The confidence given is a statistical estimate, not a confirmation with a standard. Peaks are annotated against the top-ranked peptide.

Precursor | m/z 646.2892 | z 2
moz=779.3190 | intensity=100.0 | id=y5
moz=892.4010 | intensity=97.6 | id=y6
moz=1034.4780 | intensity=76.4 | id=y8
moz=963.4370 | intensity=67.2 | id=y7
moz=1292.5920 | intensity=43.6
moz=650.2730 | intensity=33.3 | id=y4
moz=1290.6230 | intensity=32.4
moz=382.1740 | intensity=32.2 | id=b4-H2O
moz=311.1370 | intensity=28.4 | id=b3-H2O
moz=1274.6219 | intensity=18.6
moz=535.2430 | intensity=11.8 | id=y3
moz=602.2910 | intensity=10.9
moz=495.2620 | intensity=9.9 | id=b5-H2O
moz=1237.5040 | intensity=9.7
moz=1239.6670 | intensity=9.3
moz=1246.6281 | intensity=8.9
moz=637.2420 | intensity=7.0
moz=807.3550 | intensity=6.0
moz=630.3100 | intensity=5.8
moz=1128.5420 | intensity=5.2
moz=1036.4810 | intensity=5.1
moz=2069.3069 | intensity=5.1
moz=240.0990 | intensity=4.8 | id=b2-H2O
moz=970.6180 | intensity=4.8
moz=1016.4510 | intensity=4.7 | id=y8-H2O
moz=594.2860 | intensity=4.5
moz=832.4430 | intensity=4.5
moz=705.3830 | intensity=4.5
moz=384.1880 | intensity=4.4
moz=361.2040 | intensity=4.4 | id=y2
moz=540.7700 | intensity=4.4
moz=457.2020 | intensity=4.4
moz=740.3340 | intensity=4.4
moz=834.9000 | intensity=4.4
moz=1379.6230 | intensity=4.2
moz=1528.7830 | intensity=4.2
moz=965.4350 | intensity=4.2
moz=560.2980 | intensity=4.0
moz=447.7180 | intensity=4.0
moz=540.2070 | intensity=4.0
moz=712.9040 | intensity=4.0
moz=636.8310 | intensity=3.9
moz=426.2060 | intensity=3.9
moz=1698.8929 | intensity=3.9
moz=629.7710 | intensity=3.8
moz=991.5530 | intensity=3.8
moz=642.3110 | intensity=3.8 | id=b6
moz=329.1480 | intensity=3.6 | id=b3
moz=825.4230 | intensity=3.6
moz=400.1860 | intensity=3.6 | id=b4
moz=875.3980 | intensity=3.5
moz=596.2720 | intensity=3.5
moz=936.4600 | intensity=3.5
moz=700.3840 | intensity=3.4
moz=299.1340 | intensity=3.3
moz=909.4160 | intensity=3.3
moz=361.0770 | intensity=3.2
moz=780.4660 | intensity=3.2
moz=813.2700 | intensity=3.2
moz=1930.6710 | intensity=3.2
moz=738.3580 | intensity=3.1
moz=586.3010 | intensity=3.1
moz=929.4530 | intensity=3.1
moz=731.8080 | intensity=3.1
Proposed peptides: {"EQAALEDC[Propionamide]WR": "very likely"}
Mass error: -1.9 ppm | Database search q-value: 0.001 | Residues the ladder does not order: E1-Q2, W9-R10

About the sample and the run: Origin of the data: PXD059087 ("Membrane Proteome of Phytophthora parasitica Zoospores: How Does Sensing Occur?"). The material is from Phytophthora nicotianae. Conditions of this sample: material: zoospore flagella membrane fraction; time: zoospore stage; medium: V8 liquid medium, then 2% water agar for 7 days, zoospores released in water; extract: membrane-enriched (Mem-PER), SDS-PAGE gel band in-gel tryptic digest. Proteolysis was carried out with trypsin. Measured on timsTOF Pro.